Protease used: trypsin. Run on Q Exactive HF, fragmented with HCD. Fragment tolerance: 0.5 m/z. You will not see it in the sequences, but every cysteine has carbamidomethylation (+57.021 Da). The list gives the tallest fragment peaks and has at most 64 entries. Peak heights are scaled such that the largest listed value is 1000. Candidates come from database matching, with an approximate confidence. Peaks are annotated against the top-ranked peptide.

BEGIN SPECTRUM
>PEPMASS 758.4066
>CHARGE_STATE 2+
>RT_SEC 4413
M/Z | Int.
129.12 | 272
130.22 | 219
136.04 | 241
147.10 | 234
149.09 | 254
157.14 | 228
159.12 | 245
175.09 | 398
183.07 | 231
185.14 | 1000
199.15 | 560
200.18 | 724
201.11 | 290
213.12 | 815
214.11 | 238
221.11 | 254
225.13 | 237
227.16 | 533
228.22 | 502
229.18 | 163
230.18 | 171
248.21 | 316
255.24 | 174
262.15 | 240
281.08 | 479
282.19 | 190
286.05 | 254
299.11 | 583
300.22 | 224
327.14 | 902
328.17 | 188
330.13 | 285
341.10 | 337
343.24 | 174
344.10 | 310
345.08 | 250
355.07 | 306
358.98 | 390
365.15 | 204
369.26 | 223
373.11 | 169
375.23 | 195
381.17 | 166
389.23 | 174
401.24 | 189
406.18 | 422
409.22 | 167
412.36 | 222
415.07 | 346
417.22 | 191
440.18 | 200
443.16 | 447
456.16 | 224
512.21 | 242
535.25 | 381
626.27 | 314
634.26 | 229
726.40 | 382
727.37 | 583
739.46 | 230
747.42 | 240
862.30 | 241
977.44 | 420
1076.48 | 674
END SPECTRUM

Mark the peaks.
147.10 → y1
406.18 → y3
535.25 → y4
634.26 → y5
747.42 → y6
862.30 → y7
977.44 → y8
1076.48 → y9
213.12 → b2
327.14 → b3
440.18 → b4
129.12 → y1-H2O
389.23 → y3-NH3
185.14 → a2
299.11 → a3
412.36 → a4

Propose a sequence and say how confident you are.
LVNIVDDLVECVK, probability 0.99

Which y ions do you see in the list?
y1, y3, y4, y5, y6, y7, y8 and y9.

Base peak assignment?
The ion a2 gives the peak at m/z 185.14; it corresponds to the first 2 residues (LV), charge 1+, minus CO.

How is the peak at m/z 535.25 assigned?
m/z: 535.25 | Ion: y4 | Description: the last 4 residues (ECVK), charge 1+

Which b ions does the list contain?
b2, b3 and b4.